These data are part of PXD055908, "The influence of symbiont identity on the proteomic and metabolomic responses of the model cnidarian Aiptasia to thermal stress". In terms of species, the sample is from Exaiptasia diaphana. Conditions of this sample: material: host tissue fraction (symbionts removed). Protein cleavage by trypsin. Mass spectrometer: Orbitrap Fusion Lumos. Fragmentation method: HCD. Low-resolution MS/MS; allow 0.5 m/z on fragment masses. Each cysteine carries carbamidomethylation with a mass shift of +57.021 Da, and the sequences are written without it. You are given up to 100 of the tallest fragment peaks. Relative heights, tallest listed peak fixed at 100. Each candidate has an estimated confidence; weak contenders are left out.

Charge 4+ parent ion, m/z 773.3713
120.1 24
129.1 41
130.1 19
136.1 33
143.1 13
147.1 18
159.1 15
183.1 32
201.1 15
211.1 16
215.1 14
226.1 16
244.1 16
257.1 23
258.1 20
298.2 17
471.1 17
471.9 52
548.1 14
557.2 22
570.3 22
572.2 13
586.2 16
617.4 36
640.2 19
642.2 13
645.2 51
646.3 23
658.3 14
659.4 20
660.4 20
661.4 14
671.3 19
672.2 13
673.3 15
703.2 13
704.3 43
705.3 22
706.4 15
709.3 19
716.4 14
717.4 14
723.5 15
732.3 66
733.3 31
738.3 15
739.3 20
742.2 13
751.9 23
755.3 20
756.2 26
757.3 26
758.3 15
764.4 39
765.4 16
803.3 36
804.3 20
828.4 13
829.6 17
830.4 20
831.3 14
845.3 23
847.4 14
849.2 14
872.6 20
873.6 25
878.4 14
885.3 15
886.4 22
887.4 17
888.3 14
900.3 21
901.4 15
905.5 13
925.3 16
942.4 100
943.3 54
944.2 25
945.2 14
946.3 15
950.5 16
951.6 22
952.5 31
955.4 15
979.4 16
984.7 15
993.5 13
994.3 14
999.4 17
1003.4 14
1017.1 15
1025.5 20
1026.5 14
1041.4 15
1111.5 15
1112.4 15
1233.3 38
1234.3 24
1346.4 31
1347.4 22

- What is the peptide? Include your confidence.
  YAVHVTCGDDDIPKSPFM(+15.99)VPISPAGDASK, 99%

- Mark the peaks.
  y1: 147.1
y6: 548.1
y7: 645.2
y8: 732.3
y9: 845.3
y10: 942.4
y10^2: 471.9
y11: 1041.4
b4: 471.1
b5: 570.3
b6: 671.3
b9: 1003.4
b11: 1233.3
b11^2: 617.4
b12: 1346.4
b16^2: 878.4
b18^2: 1025.5
a7: 803.3
F immonium: 120.1
Y immonium: 136.1
y7 isotope: 646.3
y8 isotope: 733.3
y10 isotope: 943.3
b11 isotope: 1234.3
b12 isotope: 1347.4

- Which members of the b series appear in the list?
  b4, b5, b6, b9, b11, b12, b16 and b18.

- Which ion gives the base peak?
  Ion y10 is the peak at m/z 942.4: the last 10 residues (PISPAGDASK), charge 1+.